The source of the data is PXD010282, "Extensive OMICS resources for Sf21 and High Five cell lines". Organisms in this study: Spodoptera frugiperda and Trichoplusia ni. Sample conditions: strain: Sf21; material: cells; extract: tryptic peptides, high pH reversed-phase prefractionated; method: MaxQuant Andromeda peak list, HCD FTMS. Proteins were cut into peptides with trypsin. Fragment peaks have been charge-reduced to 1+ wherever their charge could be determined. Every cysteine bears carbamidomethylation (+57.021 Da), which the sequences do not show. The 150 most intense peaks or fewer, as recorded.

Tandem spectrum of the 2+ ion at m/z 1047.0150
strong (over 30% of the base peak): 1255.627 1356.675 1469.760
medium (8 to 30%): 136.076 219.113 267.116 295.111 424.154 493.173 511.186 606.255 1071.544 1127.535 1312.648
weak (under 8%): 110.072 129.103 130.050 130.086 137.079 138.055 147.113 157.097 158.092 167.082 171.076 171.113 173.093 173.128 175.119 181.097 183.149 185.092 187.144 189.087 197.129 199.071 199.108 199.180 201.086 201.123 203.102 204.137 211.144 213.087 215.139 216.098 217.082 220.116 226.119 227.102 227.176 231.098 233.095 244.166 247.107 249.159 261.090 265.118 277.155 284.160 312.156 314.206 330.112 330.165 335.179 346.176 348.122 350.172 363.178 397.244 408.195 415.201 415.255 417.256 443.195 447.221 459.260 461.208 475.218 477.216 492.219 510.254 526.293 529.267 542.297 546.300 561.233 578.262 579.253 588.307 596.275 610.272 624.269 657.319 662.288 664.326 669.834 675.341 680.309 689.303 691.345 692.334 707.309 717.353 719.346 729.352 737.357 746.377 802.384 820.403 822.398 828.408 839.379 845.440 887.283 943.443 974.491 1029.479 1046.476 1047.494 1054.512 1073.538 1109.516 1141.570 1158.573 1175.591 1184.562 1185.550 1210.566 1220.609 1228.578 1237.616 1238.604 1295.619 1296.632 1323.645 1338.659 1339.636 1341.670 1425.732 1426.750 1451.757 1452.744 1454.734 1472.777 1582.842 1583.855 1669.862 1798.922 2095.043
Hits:
1) YMESIITPSPEVAEENRK: 99%
Modified residues: none
Precursor error: +0.4 ppm
Backbone bonds with an ion: 15 of 17
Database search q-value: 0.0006
Observed mass: 2092.015 Da
Order not fixed by the main ion series: Y1-M2, N16-R17
Peak annotations:
- 1255.627: y11
- 1356.675: y12
- 1469.760: y13
- 267.116: a2
- 295.111: b2
- 493.173: b4-H2O
- 1071.544: y9
- 424.154: b3
- 511.186: b4
- 136.076: imm. Y
- 606.255: b5-H2O
- 596.275: a5
- 261.090: int(ME)
- 845.440: y7
- 312.156: int(ESI-H2O)
- 1158.573: y10
- 1238.604: y11-NH3
- 330.112: int(MES-H2O)
- 417.256: y3
- 746.377: y6
- 546.300: y4
- 348.122: int(MES)
- 1669.862: y15
- 624.269: b5
- 330.165: int(ESI)
- 215.139: int(IT)
- 201.123: int(SI)
- 199.071: int(ES-H2O)
- 1338.659: y12-H2O
- 675.341: y5
- 217.082: int(ES)
- 1237.616: y11-H2O
- 314.206: int(SII)
- 1582.842: y14
- 173.128: int(SI-CO)
- 461.208: int(MESI)
- 415.255: int(SIIT)
- 185.092: int(PS)
- 129.103: y1-H2O
- 1452.744: y13-NH3
- 199.108: int(TP)
- 1583.855: y14 isotope
- 227.176: int(II)
- 227.102: int(PE)
- 1054.512: y9-NH3
- 147.113: y1
- 1798.922: y16
- 510.254: int(PSPEV)
- 199.180: int(II-CO)
- 1451.757: y13-H2O
- 729.352: y6-NH3
- 974.491: y8
- 719.346: b6-H2O
- 157.097: int(PS-CO)
- 137.079: imm. Y isotope
- 197.129: int(IT-H2O)
- 187.144: int(IT-CO)
- 171.113: int(VA)
- 737.357: b6
- 233.095: int(ME-CO)
- 669.834: y12-H2O^2+
- 130.086: y1-NH3
- 189.087: int(ES-CO)
- 181.097: int(TP-H2O)
- 167.082: int(PS-H2O)
- 201.086: int(AE)
- 173.093: int(AE-CO)